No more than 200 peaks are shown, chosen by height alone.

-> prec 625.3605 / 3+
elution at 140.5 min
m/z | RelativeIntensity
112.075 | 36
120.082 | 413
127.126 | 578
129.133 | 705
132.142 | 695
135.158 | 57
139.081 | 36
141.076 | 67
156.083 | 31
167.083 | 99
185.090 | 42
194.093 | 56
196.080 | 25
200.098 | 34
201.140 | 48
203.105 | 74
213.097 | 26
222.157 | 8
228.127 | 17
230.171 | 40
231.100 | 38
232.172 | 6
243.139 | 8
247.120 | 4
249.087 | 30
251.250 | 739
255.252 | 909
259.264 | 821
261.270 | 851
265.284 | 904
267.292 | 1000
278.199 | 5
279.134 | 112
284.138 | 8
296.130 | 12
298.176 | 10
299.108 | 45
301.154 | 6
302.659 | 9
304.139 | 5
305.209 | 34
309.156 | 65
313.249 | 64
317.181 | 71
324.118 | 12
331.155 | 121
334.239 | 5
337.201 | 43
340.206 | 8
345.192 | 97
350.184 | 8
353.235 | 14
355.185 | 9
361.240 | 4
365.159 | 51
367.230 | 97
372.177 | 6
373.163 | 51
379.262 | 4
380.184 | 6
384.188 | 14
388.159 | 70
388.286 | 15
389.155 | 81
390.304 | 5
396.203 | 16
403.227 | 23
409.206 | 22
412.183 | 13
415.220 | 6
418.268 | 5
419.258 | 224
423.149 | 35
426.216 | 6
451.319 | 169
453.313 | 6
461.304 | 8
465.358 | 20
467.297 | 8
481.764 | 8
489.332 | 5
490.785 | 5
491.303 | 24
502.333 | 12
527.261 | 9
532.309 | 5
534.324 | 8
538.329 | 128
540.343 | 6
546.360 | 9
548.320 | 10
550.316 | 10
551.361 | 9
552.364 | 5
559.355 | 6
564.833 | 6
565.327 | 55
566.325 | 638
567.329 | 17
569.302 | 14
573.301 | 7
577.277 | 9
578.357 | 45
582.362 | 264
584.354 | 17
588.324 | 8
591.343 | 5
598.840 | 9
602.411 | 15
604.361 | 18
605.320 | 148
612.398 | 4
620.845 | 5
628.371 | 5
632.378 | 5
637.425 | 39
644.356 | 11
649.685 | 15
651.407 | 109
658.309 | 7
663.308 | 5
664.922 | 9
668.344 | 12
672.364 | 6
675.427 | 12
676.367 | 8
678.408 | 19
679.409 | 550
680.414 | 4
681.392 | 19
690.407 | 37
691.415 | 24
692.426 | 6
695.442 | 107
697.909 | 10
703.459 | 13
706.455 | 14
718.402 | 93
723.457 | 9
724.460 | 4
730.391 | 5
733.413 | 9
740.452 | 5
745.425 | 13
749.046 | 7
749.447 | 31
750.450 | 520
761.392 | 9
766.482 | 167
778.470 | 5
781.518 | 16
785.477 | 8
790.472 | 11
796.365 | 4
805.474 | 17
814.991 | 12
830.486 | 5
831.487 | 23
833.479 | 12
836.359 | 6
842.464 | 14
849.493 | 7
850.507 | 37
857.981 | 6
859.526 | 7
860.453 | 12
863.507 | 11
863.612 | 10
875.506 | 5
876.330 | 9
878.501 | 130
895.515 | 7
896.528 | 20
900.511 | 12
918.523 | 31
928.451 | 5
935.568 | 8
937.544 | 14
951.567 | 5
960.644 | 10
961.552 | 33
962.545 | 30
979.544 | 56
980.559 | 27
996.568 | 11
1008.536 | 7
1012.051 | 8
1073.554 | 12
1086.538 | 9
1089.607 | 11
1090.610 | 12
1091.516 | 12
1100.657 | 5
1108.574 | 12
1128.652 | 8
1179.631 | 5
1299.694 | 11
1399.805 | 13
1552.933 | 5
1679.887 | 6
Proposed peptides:
1. (tmtpro)-NFLAQTEALMK(tmtpro), near certain, 99%
Modified residues: a TMTpro tag on the N-terminus and a TMTpro tag on K11
Chemical formula: C72[13C]14H142N16[15N]4O23S
Cleavages seen: 10 of 10
Observed mass: 1873.060 Da
Peptide ends: one end was not made by the enzyme
Ion assignments: 120.082 = immonium F | 127.126 = reporter ion | 129.133 = reporter ion | 132.142 = reporter ion | 135.158 = reporter ion | 415.220 = int(TEAL) | 419.258 = b1 | 451.319 = y1 | 538.329 = a2 | 548.320 = b2-H2O | 565.327 = y2-NH3 | 566.325 = b2 | 567.329 = b2 isotope | 582.362 = y2 | 651.407 = a3 | 678.408 = y3-NH3 | 679.409 = b3 | 680.414 = b3 isotope | 695.442 = y3 | 733.413 = b4-NH3 | 749.447 = y4-NH3 | 750.450 = b4 | 766.482 = y4 | 850.507 = a5 | 878.501 = b5 | 895.515 = y5 | 937.544 = precursor++ | 961.552 = b6-H2O | 979.544 = b6 | 996.568 = y6 | 1108.574 = b7 | 1179.631 = b8

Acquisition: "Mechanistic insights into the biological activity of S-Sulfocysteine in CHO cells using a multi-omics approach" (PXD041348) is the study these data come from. Sample from Cricetulus griseus. The sample: run type: fraction series; strain: CHO-K1 GS; material: cells; extract: tryptic peptides, high pH reversed-phase fraction; fraction: fraction 4. The peptides come from proteins digested with trypsin. Recorded on timsTOF Pro.